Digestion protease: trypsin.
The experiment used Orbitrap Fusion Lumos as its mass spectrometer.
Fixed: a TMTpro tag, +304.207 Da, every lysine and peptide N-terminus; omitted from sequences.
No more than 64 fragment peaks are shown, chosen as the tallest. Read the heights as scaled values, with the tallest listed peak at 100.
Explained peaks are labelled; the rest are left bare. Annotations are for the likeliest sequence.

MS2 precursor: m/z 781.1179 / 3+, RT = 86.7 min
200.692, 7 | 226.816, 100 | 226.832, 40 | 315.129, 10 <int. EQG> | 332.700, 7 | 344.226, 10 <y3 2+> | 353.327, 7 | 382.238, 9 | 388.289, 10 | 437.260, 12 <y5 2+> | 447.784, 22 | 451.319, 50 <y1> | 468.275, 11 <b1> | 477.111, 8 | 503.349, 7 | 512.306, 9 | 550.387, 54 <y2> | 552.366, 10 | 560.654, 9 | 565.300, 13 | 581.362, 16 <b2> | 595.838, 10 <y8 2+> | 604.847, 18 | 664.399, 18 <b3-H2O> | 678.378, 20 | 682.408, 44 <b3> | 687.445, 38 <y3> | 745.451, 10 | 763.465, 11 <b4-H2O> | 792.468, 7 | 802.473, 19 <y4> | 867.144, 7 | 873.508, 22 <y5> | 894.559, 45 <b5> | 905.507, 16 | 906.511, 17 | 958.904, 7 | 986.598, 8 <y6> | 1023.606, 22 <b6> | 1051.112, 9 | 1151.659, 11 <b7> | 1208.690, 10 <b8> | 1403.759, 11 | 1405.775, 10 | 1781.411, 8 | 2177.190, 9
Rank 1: YLTVIEQGFLAN(+0.98)HVK (very high, 99%)
PTMs: deamidation on N12; Formula: C97[13C]14H175N21[15N]4O29; Calculated mass: 2340.3339 Da; Matched intensity: 51%; Residues the ladder does not order: V4-I5